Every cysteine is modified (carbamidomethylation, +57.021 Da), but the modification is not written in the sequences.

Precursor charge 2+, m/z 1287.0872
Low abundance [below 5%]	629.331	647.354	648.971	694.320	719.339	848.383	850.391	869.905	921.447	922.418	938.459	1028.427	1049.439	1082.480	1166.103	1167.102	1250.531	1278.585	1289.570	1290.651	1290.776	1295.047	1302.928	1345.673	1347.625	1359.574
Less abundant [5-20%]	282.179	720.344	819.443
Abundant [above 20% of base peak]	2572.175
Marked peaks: 719.339: y6, 848.383: y7, 1082.480: y9, 720.344: b6, 1250.531: b11, 1278.585: precursor-NH3++
Rank 1: SILNEYEANDTIQYAEPCLSDK, 0.60
Measured neutral mass: 2572.160 Da

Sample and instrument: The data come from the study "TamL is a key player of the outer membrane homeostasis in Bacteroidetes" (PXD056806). Sample source (organism): Flavobacterium johnsoniae. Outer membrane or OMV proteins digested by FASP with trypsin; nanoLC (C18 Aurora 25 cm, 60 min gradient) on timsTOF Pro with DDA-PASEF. Sample conditions: medium: CYE medium. The peptides come from proteins digested with trypsin. What were the spectra measured on? timsTOF Pro.